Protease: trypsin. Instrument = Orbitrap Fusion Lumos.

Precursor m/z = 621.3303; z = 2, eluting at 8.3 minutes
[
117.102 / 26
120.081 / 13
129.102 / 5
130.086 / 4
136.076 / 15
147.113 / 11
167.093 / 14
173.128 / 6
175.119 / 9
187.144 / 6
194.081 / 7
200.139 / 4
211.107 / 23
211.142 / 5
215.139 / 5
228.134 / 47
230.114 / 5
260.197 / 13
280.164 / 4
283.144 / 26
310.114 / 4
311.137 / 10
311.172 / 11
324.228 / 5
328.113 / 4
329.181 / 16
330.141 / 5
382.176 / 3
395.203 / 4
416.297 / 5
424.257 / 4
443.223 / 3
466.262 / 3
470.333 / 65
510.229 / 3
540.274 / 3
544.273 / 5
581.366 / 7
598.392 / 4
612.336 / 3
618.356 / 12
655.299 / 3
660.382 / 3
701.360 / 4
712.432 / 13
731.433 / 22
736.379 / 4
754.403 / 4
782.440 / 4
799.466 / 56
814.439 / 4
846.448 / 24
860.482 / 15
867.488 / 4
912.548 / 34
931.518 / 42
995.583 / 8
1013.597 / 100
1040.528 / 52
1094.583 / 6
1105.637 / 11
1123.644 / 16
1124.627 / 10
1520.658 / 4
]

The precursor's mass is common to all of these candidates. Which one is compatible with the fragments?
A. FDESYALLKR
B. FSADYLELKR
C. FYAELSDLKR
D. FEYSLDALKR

It's C: FYAELSDLKR.

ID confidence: very high
Identified fragments: [(931.518, "y8"), (283.144, "a2"), (731.433, "y6"), (860.482, "y7"), (136.076, "Y immonium"), (120.081, "F immonium"), (618.356, "y5"), (311.137, "b2"), (175.119, "y1"), (1094.583, "y9"), (416.297, "y3"), (382.176, "b3"), (466.262, "y8++")]